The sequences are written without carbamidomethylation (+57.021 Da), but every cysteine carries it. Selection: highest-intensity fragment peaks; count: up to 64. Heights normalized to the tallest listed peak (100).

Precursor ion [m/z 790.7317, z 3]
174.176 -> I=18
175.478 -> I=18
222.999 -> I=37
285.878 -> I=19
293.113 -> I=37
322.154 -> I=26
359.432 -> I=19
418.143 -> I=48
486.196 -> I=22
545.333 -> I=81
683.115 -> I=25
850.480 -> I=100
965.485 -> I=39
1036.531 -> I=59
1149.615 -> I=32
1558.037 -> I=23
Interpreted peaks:
y5+ 545.333
y8+ +PAH 850.480
y10+ +AD 1036.531
y11+ +L 1149.615
b4+ 418.143
internal YE 293.113
Candidates, best first:
* DGMNIWYEVILADPAHPTISK, probability 0.90
Mods: none | Elemental formula: C108H164N26O32S | Share of listed intensity explained: 59% | Bond coverage: 5 of 20 | Measured neutral mass: 2369.173 Da

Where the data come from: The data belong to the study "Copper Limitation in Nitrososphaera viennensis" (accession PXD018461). Sample origin: Nitrososphaera viennensis EN76. The enzyme used for digestion was trypsin. The experiment used Q Exactive Plus as its mass spectrometer. Fragment m/z values are singly charged equivalents where a charge could be assigned, and as recorded otherwise.